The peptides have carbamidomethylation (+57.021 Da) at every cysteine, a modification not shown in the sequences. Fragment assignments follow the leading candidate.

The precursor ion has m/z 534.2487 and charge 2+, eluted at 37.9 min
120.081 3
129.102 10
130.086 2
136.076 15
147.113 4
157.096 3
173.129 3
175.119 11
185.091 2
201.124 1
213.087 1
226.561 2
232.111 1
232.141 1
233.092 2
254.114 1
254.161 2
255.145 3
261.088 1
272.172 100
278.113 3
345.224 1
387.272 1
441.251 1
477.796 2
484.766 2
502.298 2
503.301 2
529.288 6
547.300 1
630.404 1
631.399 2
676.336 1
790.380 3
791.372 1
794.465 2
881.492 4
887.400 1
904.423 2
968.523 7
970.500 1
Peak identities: 175.119 -> y1 +R | 232.141 -> y2 +G | 345.224 -> y3 +L | 547.300 -> y4 +W[Oxidation] | 676.336 -> y5 +E | 790.380 -> y6 +N | 904.423 -> y7 +N | 278.113 -> b2 +YN | 529.288 -> y4-H2O | 887.400 -> y7-NH3 | 261.088 -> b2-NH3 | 136.076 -> imm(Y)
Best candidate: YNNEW[Oxidation]LGR
Reliability: 0.75

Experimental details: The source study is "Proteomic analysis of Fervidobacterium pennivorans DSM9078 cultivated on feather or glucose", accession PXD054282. Sampled organism(s): Fervidobacterium pennivorans DSM 9078. Conditions of this sample: strain: DSM 9078; genome: CP003260. Protease used: trypsin. Instrument used: Orbitrap Exploris 480.